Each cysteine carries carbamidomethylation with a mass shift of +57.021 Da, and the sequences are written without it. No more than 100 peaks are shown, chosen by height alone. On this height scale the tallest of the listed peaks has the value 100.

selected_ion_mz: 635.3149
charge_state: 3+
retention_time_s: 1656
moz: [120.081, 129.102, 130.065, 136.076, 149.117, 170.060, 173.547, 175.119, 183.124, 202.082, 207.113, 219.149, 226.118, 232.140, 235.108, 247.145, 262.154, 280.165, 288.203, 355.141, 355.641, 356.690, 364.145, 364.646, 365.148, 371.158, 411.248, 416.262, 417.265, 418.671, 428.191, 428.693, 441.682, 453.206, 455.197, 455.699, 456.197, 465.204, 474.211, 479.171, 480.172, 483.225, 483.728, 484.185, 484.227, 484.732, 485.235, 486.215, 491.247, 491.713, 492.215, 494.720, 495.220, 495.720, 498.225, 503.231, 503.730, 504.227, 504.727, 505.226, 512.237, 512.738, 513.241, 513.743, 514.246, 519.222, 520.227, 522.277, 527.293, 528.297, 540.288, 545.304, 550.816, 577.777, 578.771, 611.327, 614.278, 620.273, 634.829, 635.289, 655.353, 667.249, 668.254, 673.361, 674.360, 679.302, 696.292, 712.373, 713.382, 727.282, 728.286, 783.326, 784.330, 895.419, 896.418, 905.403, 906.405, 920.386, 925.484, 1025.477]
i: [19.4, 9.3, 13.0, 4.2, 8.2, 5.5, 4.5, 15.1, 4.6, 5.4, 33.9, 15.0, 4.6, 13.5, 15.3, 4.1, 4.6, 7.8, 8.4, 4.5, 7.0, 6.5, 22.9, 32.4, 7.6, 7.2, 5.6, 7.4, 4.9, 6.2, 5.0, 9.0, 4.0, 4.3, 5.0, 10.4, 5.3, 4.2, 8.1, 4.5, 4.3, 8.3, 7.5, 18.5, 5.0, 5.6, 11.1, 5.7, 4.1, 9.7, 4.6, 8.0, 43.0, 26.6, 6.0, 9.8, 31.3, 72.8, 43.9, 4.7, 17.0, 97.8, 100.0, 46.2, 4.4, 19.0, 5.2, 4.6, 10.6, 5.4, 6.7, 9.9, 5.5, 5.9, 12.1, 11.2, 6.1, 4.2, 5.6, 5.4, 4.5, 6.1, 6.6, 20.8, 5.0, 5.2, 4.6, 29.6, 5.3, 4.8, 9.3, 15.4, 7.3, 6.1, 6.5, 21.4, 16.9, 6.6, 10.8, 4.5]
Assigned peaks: y1 = 175.12, y3 = 411.25, y4 = 540.29, y5 = 611.33, y6 = 712.37, y6^2+ = 356.69, y9 = 925.48, b2 = 247.15, y4-H2O = 522.28, a2 = 219.15, F immonium = 120.08, y6 M+1 = 713.38
Candidate sequences:
- FVDKVCTEGGVTAEHVR (0.90)
Mods: only the fixed ones; Formula: C81H130N24O27S; Cleavages seen: 7 of 16; Order not fixed by the main ion series: F1-V2, D3-E8, G9-V11, H15-V16

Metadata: Proteins were cut into peptides with trypsin. Mass spectrometer: Orbitrap Fusion.